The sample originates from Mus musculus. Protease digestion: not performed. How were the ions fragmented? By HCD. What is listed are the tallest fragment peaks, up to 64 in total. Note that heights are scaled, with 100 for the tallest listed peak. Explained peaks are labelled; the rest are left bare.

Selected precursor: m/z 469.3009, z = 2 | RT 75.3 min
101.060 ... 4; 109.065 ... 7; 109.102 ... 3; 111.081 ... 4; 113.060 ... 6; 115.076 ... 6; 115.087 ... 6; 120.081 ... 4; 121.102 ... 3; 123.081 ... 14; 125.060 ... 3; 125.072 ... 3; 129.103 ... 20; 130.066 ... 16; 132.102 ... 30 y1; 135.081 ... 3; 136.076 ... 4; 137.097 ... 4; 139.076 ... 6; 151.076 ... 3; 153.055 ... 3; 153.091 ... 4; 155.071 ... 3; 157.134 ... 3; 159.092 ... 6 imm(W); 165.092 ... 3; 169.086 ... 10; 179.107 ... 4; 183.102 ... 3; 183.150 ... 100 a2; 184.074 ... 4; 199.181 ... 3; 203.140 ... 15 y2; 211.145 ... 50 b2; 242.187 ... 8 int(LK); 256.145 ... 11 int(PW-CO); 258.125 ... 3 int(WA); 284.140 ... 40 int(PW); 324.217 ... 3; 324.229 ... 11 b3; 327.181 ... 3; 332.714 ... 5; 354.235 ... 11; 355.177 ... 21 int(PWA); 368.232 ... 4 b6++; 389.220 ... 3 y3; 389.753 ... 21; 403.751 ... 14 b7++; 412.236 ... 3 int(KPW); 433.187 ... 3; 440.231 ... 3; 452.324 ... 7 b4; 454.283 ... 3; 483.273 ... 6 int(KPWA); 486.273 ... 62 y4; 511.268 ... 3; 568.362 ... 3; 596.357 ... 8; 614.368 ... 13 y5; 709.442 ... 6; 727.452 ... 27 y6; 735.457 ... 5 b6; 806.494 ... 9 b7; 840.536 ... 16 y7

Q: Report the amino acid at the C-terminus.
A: L/I = leucine or isoleucine.

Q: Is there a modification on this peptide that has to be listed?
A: No, none.

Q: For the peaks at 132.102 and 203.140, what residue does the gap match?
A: The two peaks differ by 71.038; this matches alanine (A), residue mass 71.037.

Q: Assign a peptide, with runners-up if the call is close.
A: PLLKPWAL
Reliability: 99%
Could also be: -

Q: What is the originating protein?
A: Fructose-bisphosphate aldolase A (Aldoa, P05064), residues 291 to 298 (shared; other genes: 2).

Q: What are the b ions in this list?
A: b2, b3, b4, b6 and b7.

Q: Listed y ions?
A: y1, y2, y3, y4, y5, y6 and y7.

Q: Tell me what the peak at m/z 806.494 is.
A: The peak at m/z 806.494 is assigned to b7, which represents the first 7 residues (PLLKPWA), charge 1+.